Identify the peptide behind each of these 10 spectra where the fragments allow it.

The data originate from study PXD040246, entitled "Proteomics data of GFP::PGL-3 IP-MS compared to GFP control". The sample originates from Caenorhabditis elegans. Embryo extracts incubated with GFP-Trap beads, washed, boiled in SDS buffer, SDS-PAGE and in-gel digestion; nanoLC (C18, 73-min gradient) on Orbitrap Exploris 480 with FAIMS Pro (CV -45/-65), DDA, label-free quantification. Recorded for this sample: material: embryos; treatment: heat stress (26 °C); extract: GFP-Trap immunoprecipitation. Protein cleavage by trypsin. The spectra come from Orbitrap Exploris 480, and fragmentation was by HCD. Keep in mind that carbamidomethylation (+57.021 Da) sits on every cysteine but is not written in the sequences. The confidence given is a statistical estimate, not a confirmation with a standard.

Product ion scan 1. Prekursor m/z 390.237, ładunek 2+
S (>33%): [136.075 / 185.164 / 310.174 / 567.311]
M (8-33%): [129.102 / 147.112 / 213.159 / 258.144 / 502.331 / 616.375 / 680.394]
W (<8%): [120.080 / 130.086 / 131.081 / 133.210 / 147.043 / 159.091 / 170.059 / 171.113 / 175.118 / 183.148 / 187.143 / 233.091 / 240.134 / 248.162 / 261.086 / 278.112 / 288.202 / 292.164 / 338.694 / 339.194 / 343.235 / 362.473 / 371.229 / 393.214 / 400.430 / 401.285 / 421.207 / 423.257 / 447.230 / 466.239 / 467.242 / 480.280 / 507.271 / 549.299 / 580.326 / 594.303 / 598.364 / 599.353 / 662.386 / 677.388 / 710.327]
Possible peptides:
* VISGLYK (prob. 0.98)
Interpreted peaks:
| m/z | ion |
|---|---|
| 185.16 | a2 |
| 567.31 | y5 |
| 136.08 | immonium Y |
| 310.17 | y2 |
| 680.39 | y6 |
| 258.14 | int. ISG |
| 147.11 | y1 |
| 213.16 | b2 |
| 129.10 | y1-H2O |
| 480.28 | y4 |
| 292.16 | y2-H2O |
| 421.21 | int. SGLY |
| 130.09 | y1-NH3 |
| 423.26 | y3 |
| 662.39 | y6-H2O |
| 549.30 | y5-H2O |
| 371.23 | int. ISGL |
| 240.13 | int. ISG-H2O |
| 171.11 | int. GL |

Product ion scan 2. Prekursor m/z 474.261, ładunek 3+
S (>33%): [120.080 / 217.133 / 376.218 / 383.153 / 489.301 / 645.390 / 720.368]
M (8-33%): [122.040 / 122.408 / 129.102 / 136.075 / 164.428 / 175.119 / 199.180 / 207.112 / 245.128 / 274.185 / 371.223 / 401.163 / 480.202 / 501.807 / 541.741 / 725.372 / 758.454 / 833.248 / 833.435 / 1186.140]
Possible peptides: not identified

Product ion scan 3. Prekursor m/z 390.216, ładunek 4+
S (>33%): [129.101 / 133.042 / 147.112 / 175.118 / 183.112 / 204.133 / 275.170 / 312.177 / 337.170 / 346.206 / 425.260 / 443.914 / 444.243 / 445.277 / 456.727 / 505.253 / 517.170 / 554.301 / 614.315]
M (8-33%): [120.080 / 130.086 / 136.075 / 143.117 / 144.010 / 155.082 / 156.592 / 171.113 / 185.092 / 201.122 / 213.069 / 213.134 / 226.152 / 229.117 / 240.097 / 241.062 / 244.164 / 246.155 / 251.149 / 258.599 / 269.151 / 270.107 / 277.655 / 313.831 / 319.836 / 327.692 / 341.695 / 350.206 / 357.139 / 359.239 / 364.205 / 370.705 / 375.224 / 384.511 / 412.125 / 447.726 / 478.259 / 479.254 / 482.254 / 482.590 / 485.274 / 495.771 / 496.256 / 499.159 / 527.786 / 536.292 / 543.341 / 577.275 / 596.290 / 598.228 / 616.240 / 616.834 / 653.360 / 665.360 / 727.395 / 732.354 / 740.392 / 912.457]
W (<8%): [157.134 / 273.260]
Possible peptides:
* IDPNKHLEHVVEK (prob. 0.65)
Interpreted peaks:
| m/z | ion |
|---|---|
| 129.10 | y1-H2O |
| 443.91 | y11+++ |
| 147.11 | y1 |
| 130.09 | y1-NH3 |
| 370.71 | y6++ |
| 229.12 | b2 |
| 616.83 | y10++ |
| 201.12 | a2 |
| 375.22 | y3 |
| 482.59 | y12+++ iso1 |
| 482.25 | y12+++ |
| 740.39 | y6 |
| 495.77 | y8++ |
| 665.36 | y11++ |

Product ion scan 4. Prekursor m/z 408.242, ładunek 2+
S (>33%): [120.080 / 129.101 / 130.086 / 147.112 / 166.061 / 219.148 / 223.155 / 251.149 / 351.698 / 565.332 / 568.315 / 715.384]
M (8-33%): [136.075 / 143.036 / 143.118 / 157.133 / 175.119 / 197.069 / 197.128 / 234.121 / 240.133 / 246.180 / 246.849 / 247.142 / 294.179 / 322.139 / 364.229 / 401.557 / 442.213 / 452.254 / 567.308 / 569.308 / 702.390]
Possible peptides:
* LHLASFK (prob. 0.85)
Interpreted peaks:
| m/z | ion |
|---|---|
| 120.08 | immonium F |
| 351.70 | y6++ |
| 565.33 | y5 |
| 147.11 | y1 |
| 129.10 | y1-H2O |
| 251.15 | b2 |
| 130.09 | y1-NH3 |
| 223.16 | a2 |
| 294.18 | y2 |
| 702.39 | y6 |
| 364.23 | b3 |

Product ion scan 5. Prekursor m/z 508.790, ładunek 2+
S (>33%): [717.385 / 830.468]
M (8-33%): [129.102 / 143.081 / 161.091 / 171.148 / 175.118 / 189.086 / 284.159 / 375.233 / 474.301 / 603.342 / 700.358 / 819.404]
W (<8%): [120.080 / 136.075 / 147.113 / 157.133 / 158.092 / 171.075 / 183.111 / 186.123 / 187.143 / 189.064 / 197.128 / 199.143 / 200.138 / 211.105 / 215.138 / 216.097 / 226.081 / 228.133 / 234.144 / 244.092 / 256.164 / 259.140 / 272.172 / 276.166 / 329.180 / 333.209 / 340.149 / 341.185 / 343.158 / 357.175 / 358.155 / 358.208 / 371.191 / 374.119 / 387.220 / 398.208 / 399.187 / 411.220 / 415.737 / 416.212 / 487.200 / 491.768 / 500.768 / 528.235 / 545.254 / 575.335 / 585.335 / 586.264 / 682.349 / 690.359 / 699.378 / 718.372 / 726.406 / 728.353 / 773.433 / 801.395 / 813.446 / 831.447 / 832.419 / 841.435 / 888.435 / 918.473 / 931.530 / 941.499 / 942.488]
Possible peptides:
* GKLDEVSLR (prob. 0.95)
Interpreted peaks:
| m/z | ion |
|---|---|
| 603.34 | y5 |
| 474.30 | y4 |
| 375.23 | y3 |
| 175.12 | y1 |
| 700.36 | y6-H2O |
| 831.45 | y7 |
| 718.37 | y6 |
| 813.45 | y7-H2O |
| 186.12 | b2 |
| 585.34 | y5-H2O |
| 358.21 | y3-NH3 |
| 158.09 | y1-NH3 |

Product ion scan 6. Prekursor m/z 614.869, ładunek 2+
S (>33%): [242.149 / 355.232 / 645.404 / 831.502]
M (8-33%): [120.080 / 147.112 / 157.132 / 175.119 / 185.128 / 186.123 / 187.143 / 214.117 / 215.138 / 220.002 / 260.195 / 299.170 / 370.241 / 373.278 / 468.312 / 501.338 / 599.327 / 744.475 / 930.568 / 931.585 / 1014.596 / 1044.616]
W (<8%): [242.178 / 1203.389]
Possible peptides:
* LANVSVPFLLR (prob. 0.90)
Interpreted peaks:
| m/z | ion |
|---|---|
| 831.50 | y7 |
| 645.40 | y5 |
| 299.17 | b3 |
| 1044.62 | y9 |
| 186.12 | int. NV-CO |
| 744.48 | y6 |
| 930.57 | y8 |
| 120.08 | immonium F |
| 185.13 | b2 |
| 157.13 | a2 |
| 214.12 | int. NV |
| 175.12 | y1 |

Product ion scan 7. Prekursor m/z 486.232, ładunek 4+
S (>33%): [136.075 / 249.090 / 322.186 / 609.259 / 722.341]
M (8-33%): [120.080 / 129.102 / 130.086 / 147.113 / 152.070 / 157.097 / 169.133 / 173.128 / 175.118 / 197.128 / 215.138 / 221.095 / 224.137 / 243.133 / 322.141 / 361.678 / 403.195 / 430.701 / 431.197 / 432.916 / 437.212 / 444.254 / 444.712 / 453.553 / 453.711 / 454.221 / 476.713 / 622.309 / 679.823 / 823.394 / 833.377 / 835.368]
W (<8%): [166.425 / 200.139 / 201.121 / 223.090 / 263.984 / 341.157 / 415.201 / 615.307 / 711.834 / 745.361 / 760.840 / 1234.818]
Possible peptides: no confident match

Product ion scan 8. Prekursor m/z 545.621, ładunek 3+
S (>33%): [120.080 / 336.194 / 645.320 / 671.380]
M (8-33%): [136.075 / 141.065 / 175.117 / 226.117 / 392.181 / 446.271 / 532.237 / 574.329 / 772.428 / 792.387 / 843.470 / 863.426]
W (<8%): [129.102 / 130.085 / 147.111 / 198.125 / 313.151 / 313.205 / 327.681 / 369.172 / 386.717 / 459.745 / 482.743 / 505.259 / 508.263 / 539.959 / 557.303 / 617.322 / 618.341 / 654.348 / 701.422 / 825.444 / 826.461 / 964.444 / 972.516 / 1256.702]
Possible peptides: unassigned

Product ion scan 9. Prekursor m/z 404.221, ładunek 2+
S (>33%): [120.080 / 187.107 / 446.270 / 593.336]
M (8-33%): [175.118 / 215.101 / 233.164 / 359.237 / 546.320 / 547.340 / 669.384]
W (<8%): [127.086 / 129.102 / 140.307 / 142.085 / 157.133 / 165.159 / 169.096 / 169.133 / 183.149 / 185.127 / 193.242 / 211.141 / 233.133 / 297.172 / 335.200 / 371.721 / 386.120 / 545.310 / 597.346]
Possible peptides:
* DVFSALR (prob. 0.65)
Interpreted peaks:
| m/z | ion |
|---|---|
| 187.11 | a2 |
| 593.34 | y5 |
| 120.08 | immonium F |
| 446.27 | y4 |
| 175.12 | y1 |
| 215.10 | b2 |
| 359.24 | y3 |
| 157.13 | int. AL-CO |
| 185.13 | int. AL |
| 297.17 | y5++ |

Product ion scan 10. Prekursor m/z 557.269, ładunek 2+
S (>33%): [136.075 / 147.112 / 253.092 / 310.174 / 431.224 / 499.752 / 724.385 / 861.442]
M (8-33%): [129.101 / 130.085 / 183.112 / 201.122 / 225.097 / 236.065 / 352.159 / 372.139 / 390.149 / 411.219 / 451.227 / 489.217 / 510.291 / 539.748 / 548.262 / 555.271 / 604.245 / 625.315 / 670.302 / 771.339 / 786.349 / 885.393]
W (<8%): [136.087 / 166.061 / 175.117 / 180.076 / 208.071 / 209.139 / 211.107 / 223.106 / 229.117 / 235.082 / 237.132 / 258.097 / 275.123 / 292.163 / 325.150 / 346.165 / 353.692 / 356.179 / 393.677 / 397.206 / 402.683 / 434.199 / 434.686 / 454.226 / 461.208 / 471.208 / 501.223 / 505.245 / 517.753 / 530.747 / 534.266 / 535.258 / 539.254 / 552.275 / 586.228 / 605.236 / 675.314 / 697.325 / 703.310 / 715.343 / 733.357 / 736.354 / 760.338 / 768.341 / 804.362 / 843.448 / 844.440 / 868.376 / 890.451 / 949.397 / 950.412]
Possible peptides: unidentified